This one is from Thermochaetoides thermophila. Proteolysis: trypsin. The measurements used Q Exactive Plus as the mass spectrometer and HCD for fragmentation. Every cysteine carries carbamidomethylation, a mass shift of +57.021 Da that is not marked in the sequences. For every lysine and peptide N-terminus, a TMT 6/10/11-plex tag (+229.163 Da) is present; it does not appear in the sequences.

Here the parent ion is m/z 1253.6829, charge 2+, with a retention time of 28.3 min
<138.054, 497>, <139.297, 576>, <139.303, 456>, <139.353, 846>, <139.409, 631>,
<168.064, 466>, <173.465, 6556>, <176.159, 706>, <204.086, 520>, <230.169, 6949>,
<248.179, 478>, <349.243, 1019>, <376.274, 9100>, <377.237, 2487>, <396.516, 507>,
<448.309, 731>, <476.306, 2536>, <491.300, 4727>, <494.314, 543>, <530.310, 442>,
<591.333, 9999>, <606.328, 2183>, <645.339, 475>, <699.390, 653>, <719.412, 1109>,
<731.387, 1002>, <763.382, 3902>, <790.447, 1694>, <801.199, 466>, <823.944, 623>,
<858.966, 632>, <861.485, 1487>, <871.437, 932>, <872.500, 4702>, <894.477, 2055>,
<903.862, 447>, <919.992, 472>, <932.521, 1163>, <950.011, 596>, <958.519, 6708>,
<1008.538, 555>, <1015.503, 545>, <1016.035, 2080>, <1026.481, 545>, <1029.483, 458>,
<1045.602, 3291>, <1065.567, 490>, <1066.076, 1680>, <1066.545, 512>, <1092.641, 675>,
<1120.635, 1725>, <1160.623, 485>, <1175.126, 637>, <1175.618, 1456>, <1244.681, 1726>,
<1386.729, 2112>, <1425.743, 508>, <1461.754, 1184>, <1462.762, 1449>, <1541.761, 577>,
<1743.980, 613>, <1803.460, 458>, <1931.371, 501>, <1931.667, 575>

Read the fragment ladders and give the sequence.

For precursor m/z 1253.6829 and charge 2+: neutral mass 2505.351 Da.

From the C-terminus, the y series, with water plus one proton (19.018) as its origin:
y1 376.274: +357.256 = K(+229.16)
y2 491.300: +115.026 = D
y3 606.328: +115.028 = D
y4 719.412: +113.084 = L/I
y5 790.447: +71.035 = A
y6 861.485: +71.038 = A
y7 932.521: +71.036 = A
y8 1045.602: +113.081 = L/I
y9 1160.623: +115.021 = D
y11 1386.729: +226.106 = a gap, perhaps E + P
y12 1743.980: +357.251 = K(+229.16)
Mass difference, last y ion to MH+: 762.38 = an open gap

The b series is read from the N-terminus and starts from a proton (1.007):
b1 377.237: +376.230 = F with the terminal +229.16
b2 476.306: +99.069 = V
b3 591.333: +115.027 = possibly D
b5 763.382: +172.049 = a gap, perhaps D + G
b6 1120.635: +357.253 = K(+229.16)
b? 1461.754: +341.119 = an open gap

So far the sequence reads FV{115.027}{172.049}K{226.106}DLAAALDDK, with masses in place of the unread parts. Read L as L or I.

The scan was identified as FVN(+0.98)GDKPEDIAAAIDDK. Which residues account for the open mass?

115.027 Da is N(+0.98), whose residues add up to 115.027.
172.049 Da is GD, whose residues add up to 172.048.
226.106 Da is PE, whose residues add up to 226.095.
Whole peptide: calculated 2505.357 Da, measured 2505.351.

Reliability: confident, 99%
Ion assignments:
591.333 b_3
376.274 y_1
230.169 intact tag
958.519 y_14^2
491.300 y_2
872.500 y_12^2
763.382 b_5
1045.602 y_8
476.306 b_2
377.237 b_1
606.328 y_3
1386.729 y_11
1016.035 y_15^2
894.477 b_13^2
1244.681 p-18^2
1120.635 b_6
790.447 y_5
861.485 y_6
1462.762 b_9 iso1
1461.754 b_9
932.521 y_7
719.412 y_4
349.243 a_1
731.387 b_9^2
448.309 a_2
1092.641 a_6
858.966 b_12^2
1743.980 y_12
950.011 y_14-17^2
1008.538 b_15^2
1065.567 y_16^2
1160.623 y_9
645.339 y_10^2
530.310 GDK internal